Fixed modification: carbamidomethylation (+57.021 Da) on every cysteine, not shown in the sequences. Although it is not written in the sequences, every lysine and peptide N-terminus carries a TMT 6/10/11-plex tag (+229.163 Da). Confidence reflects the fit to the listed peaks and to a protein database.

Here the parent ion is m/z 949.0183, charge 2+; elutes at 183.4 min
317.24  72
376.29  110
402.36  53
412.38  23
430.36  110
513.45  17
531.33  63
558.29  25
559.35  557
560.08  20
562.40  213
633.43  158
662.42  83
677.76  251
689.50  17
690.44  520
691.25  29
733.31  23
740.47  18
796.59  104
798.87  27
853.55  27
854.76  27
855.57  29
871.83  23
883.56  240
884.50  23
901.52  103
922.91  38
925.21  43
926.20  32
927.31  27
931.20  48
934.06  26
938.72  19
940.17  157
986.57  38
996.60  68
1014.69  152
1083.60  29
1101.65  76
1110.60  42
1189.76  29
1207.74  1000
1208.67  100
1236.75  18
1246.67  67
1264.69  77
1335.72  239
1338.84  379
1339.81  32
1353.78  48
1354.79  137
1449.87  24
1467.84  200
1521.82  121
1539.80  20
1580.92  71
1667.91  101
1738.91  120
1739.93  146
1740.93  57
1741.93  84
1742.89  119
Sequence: SIEMPNISYAWK (secure)
PTMs: only the fixed ones; Monoisotopic mass: 1896.0221 Da; Precursor error: -0.0 ppm; Explained intensity: 76%; Cleavages seen: 11 of 11; Precursor neutral mass: 1896.022 Da
Fragment annotation:
317.24 → b1
376.29 → y1
402.36 → a2
412.38 → b2-H2O
430.36 → b2
531.33 → a3
559.35 → b3
562.40 → y2
633.43 → y3
662.42 → a4
690.44 → b4
691.25 → b4 M+1
796.59 → y4
883.56 → y5
901.52 → b6
940.17 → precursor-H2O++
986.57 → a7
1014.69 → b7
1083.60 → b8-H2O
1101.65 → b8
1110.60 → y7
1189.76 → y8-H2O
1207.74 → y8
1208.67 → y8 M+1
1236.75 → a9
1246.67 → b9-H2O
1264.69 → b9
1335.72 → b10
1338.84 → y9
1339.81 → y9 M+1
1449.87 → y10-H2O
1467.84 → y10
1521.82 → b11
1580.92 → y11

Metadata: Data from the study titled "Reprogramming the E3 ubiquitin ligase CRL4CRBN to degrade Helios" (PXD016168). Sample species: Homo sapiens. Sample details: run type: fraction series; strain: Jurkat; material: cells; health: T-cell acute lymphoblastic leukemia cell line; time: 4 hours; tmt channels: vehicle (DMSO) x3, ALV1 1 µM, ALV2 1 µM; fraction: 10. Cleavage enzyme: trypsin. Which instrument and fragmentation? Orbitrap Fusion Lumos and CID. Fragment tolerance: 0.5 m/z.